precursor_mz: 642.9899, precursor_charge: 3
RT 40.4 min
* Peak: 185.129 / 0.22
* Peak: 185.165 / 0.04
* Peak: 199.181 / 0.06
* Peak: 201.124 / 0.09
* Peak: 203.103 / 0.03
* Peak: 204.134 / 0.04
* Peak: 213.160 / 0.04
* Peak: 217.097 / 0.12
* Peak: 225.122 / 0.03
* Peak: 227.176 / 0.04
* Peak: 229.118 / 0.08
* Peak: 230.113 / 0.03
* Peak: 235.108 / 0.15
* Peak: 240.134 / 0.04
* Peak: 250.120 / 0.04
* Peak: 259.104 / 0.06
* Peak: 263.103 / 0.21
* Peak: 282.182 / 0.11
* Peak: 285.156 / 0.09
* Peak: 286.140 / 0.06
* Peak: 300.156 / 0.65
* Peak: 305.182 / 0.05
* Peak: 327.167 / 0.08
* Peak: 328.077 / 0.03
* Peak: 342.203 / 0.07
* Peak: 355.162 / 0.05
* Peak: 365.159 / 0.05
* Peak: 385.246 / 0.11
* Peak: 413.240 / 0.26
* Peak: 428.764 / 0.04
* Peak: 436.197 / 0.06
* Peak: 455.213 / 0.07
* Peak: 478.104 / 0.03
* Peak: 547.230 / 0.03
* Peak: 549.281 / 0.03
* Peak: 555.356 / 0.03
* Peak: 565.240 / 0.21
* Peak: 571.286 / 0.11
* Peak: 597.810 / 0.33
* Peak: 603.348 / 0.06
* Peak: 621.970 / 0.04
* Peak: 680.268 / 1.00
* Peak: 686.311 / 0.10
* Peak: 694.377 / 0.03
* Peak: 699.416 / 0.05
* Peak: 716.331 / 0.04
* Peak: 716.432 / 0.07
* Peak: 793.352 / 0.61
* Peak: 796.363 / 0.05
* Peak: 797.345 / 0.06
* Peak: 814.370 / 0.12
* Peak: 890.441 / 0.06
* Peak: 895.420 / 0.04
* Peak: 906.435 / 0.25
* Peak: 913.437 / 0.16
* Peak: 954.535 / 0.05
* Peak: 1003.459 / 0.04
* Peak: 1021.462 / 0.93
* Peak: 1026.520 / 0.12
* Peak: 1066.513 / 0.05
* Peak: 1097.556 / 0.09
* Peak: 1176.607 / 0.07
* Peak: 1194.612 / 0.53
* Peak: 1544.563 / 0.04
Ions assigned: 204.13 [y2 +GK], 305.18 [y3 +T], 571.29 [y5 +HE], 686.31 [y6 +D], 814.37 [y7 +Q], 913.44 [y8 +V], 1026.52 [y9 +I], 1097.56 [y10 +A], 549.28 [y10^2], 1194.61 [y11 +P], 597.81 [y11^2], 890.44 [y17^2], 263.10 [b2 +FD], 796.36 [y7-H2O], 797.35 [y7-NH3], 895.42 [y8-H2O], 1176.61 [y11-H2O], 716.33 [b7-NH3], 235.11 [a2], 259.10 [int. SNG], 282.18 [int. PAI], 285.16 [int. NGL]
Best match: FDSNGLVPAIVQDHETGK
P(correct): 99%
Monoisotopic mass: 1925.9483 Da; Precursor error: -0.2 ppm; Matched intensity: 31%; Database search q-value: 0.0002; Measured neutral mass: 1925.948 Da; Order taken from the database: S3-V7, H14-E15, G17-K18

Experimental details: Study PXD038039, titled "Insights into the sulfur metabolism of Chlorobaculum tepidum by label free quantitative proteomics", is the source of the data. Species of origin: Chlorobaculum tepidum TLS. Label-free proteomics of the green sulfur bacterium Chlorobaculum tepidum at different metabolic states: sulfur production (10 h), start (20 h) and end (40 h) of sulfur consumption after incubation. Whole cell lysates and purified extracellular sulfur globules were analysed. Recorded for this sample: material: extracellular sulfur globules; time: 40 hours post incubation. For digestion, trypsin was used. The spectra were recorded with HCD fragmentation.